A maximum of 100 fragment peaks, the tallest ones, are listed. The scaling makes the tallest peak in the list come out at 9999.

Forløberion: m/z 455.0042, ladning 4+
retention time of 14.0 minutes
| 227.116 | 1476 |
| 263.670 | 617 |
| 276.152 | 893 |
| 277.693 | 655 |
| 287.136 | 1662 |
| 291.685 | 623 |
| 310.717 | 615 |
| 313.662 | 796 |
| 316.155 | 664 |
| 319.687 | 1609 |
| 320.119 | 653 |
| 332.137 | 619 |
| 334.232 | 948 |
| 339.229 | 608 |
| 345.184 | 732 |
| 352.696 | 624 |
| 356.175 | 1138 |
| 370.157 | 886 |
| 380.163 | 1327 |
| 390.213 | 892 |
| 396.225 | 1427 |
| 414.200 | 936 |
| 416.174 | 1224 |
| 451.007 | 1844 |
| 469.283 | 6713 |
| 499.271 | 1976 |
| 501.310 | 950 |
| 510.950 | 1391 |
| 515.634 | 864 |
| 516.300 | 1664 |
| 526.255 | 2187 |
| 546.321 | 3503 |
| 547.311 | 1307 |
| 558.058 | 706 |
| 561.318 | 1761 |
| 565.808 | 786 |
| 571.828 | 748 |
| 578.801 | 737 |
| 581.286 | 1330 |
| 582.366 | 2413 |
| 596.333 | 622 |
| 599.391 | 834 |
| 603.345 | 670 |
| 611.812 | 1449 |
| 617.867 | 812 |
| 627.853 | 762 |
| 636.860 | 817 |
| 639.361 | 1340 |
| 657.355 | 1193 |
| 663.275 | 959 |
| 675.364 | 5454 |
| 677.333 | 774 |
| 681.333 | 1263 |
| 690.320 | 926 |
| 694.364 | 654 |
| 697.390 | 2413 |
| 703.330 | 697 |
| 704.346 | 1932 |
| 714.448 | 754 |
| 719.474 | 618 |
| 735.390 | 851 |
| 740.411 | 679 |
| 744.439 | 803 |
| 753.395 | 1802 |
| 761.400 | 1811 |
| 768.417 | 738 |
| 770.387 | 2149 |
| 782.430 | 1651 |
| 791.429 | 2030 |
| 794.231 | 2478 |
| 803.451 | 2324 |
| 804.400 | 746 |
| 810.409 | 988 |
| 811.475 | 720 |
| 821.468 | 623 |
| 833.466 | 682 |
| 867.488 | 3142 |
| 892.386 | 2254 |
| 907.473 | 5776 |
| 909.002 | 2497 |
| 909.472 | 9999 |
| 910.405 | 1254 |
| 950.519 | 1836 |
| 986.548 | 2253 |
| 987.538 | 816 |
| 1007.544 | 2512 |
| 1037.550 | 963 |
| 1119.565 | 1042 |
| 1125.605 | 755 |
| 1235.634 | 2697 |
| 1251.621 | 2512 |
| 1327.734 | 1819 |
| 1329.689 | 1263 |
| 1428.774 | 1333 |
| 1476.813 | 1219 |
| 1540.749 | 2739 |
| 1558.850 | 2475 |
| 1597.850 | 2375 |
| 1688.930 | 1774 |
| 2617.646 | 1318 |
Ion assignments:
546.321 y5
675.364 y6
803.451 y7
950.519 y8
1007.544 y9
1235.634 y11
1476.813 y13
469.283 b4
582.366 b5
291.685 b5(2+)
697.390 b6
867.488 b8
571.828 b10(2+)
657.355 y6-H2O
227.116 b2-NH3
499.271 b9-NH3(2+)
1125.605 b10-NH3
627.853 b11-NH3(2+)
909.002 precursor(2+)
287.136 internal GQT
339.229 internal PKL
416.174 internal EGQT
Sequences that fit: {"SRPKLDLGFKEGQTIK": "near certain, 99%"}
Mods: none
Calculated monoisotopic mass: 1816.0207 Da
Intensity explained: 31%
Backbone bonds with an ion: 9 of 15
From protein: Adaptin ear-binding coat-associated protein 1 (Necap1, P69682)
Residues: 145-160
Organism: Rattus norvegicus
Neutral mass: 1815.988 Da

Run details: Sample organism: Rattus norvegicus. Sample details: material: striatal slice releasate; extract: C18 microbead capture. Protease digestion: not performed. Instrument of acquisition: timsTOF Pro 2.